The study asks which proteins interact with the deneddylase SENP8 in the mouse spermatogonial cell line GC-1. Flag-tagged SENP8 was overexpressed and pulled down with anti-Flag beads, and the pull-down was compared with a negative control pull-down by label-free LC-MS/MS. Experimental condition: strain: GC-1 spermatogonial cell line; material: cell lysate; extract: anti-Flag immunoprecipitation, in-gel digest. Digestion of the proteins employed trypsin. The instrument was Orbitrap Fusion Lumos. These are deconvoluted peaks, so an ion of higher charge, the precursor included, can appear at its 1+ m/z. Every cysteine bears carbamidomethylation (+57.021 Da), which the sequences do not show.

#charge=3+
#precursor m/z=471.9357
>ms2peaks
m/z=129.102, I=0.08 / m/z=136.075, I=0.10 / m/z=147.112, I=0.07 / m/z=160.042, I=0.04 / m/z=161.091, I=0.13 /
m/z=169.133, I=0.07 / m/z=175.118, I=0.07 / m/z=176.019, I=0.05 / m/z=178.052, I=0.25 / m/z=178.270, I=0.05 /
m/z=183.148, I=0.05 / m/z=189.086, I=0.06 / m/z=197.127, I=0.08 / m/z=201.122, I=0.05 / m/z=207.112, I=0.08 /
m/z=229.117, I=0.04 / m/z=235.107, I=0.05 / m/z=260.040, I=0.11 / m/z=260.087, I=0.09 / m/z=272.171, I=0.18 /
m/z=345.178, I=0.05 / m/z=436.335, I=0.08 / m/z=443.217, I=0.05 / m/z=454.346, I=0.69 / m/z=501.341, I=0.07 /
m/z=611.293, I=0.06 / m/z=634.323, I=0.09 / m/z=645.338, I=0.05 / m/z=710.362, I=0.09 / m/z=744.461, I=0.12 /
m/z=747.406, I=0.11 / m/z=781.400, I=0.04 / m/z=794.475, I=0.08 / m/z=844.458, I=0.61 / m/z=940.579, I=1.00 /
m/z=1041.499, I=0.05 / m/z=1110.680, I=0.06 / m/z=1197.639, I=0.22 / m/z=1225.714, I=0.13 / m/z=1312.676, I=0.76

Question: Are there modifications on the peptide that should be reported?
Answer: No reportable modification.

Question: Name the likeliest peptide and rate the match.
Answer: TSDGIPVKDLQLK
P(correct): 99%

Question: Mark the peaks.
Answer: 129.102: y1-H2O, 147.112: y1, 161.091: a2, 189.086: b2, 260.087: int SDG, 501.341: y4, 744.461: y6, 781.400: b8-NH3, 940.579: y8, 1110.680: y10, 1225.714: y11